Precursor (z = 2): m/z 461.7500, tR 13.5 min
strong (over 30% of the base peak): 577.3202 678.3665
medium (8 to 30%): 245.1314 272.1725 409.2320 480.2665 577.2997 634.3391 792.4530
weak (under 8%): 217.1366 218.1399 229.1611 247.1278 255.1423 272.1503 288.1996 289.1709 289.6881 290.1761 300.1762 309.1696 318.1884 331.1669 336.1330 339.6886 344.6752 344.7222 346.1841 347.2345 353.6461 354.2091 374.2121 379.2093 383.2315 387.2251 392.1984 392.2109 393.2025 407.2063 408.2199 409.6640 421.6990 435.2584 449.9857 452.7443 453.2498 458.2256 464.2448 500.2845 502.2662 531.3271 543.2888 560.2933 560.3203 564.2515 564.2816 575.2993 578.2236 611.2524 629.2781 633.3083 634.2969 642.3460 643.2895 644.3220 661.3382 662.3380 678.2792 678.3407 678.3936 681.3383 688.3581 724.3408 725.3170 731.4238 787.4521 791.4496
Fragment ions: a2 217.1366 | b2 245.1314 | y2-NH3 255.1423 | y2 272.1725 | a3 318.1884 | y6++ 339.6886 | b3 346.1841 | internal LTPA 383.2315 | y7-H2O++ 387.2251 | y3-NH3 392.1984 | internal TPAH 407.2063 | y3 409.2320 | precursor-H2O++ 452.7443 | y4 480.2665 | y5-NH3 560.2933 | y5 577.3202 | b6-H2O 633.3083 | y6-NH3 661.3382 | y6 678.3665 | y7 791.4496
Proposed peptide: MLTPAHPR
Probability correct: 99%
Not ruled out: none
Mods: none
Intensity explained: 62%
Protein: DNA polymerase III, delta' subunit (CCNA_01899, A0A0H3C919)

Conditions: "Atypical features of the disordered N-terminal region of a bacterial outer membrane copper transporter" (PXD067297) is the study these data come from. Source species: Caulobacter vibrioides NA1000. Sample conditions: strain: NA1000; medium: PYE. enzyme=trypsin. Acquired on timsTOF Pro.